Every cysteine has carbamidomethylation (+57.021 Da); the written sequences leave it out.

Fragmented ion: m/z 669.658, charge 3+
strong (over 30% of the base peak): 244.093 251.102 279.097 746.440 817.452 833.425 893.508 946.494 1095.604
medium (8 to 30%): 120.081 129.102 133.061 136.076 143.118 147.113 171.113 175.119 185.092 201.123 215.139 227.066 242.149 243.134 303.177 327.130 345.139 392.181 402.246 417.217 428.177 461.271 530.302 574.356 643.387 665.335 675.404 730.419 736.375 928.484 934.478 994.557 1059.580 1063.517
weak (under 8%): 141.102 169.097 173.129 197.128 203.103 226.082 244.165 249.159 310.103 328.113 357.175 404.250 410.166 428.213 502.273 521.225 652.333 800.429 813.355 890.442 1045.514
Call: VAAVDAGCSIETPAYNVNR
Match probability: 99%
Runners-up: n/a
Molecular formula: C84H135N25O30S | Monoisotopic mass: 2005.9527 Da | Matched intensity: 18% | Bond coverage: 9 of 18 | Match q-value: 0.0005
Fragment annotation:
- 136.076: Y immonium
- 143.118: a(2)
- 171.113: b(2)
- 175.119: y(1)
- 242.149: b(3)
- 417.217: y(7)(2+)
- 502.273: y(4)
- 665.335: y(5)
- 736.375: y(6)
- 813.355: b(9)-H2O
- 833.425: y(7)
- 934.478: y(8)
- 1045.514: y(9)-H2O
- 1063.517: y(9)

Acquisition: Cleavage enzyme: trypsin. Spectra from Q Exactive HF.